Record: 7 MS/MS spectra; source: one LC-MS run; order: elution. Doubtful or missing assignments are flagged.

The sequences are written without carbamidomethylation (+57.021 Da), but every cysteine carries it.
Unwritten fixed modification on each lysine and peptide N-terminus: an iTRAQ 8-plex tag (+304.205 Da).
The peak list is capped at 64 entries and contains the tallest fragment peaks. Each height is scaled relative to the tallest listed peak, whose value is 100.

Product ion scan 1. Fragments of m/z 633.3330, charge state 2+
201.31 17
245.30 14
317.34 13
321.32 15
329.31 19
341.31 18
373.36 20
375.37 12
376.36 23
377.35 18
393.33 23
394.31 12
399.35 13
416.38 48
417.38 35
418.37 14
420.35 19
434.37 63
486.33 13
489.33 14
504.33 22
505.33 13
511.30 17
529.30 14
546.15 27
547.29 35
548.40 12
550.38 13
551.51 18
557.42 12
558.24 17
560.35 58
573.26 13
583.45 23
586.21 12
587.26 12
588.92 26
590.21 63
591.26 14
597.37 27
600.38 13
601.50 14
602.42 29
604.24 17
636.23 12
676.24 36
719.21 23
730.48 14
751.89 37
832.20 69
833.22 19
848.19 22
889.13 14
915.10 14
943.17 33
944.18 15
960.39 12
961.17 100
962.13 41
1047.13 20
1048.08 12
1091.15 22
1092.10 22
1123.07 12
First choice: ELETAQDR [75%]
Assignments: y4++ at 245.30, y5 at 590.21, y6 at 719.21, y7 at 832.20, b1 at 434.37, b2 at 547.29, b3 at 676.24, b5 at 848.19, b2-H2O at 529.30, b2 M+1 at 548.40, y5 M+1 at 591.26, y7 M+1 at 833.22

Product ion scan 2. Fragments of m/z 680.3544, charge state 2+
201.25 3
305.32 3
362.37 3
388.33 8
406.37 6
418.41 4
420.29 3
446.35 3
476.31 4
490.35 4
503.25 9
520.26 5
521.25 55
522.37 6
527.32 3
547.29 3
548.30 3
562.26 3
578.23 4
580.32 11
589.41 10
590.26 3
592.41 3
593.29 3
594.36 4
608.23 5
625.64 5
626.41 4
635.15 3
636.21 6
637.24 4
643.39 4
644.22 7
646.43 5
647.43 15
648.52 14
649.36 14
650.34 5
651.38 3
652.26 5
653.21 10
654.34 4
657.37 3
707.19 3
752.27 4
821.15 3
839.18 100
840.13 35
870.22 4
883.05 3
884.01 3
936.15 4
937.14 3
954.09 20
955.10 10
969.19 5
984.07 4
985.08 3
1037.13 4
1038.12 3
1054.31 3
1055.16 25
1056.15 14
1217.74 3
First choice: none found

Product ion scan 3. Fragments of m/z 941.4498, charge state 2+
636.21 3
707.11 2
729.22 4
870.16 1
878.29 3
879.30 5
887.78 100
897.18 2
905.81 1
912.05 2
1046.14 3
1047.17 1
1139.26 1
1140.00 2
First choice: no peptide assigned

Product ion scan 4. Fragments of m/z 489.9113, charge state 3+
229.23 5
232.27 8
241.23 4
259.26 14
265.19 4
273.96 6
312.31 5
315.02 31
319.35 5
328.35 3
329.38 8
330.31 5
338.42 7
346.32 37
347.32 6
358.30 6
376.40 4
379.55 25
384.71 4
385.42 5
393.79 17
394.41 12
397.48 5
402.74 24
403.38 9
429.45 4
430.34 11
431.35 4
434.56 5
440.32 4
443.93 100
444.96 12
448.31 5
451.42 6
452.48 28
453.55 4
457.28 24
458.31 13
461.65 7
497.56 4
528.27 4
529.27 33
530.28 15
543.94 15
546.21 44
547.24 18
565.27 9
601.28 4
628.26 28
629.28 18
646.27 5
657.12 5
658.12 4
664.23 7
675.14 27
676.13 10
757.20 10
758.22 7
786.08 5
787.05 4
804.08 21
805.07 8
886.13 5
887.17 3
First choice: not identified

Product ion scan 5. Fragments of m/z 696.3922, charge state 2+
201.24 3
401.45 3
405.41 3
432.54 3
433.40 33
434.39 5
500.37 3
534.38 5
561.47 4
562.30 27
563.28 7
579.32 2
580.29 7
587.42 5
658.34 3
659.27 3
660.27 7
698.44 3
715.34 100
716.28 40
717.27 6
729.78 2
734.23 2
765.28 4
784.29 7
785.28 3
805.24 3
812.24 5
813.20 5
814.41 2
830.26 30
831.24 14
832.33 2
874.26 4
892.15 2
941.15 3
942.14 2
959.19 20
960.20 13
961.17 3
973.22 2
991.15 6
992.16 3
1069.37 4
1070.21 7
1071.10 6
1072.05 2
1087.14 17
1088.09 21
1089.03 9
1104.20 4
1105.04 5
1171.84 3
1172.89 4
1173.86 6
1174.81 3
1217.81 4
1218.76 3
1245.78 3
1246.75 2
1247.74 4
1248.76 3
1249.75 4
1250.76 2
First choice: QQPAGRAGFR [85%]
Assignments: y7 at 734.23, y9 at 959.19, b1 at 433.40, b3 at 658.34, b1 M+1 at 434.39, y9 M+1 at 960.20

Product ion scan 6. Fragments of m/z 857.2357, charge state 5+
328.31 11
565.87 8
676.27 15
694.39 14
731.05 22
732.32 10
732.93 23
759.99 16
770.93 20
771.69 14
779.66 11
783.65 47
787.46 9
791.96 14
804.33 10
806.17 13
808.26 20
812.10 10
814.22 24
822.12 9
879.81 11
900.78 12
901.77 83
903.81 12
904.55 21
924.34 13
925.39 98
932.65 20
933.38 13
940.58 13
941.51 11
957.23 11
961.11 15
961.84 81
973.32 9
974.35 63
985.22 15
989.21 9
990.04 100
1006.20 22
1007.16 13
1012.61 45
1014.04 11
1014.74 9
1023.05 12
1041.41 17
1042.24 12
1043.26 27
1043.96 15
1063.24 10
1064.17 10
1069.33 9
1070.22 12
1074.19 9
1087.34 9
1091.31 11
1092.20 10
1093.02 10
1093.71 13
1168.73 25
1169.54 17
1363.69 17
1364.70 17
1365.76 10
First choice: unidentified

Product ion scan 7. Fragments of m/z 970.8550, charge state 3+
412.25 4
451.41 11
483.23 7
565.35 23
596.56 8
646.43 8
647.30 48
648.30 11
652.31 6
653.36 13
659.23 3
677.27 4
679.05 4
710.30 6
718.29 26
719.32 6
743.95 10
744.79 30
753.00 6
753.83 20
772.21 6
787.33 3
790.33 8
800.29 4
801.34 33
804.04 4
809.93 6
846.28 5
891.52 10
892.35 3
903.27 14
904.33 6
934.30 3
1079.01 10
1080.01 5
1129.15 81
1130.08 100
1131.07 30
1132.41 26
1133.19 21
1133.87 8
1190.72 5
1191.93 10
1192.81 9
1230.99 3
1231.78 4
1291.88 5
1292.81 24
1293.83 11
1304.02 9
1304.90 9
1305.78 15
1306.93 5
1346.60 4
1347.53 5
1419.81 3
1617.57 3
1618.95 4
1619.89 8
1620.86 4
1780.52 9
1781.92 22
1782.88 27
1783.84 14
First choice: not identified

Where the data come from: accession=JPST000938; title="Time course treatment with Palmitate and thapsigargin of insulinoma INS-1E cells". The origin of the sample is Rattus rattus. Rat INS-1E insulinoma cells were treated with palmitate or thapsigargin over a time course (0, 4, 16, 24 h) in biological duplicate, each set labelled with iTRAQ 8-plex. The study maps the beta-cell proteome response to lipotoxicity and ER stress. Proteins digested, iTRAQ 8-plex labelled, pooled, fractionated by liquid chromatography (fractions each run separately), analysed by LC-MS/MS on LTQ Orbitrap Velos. Experimental condition: material: INS-1E insulinoma cells; strain: INS-1E. Proteins were subjected to digestion with trypsin. The instrument was LTQ Orbitrap Velos, and the fragmentation method was CID. Fragment tolerance: 0.5 m/z.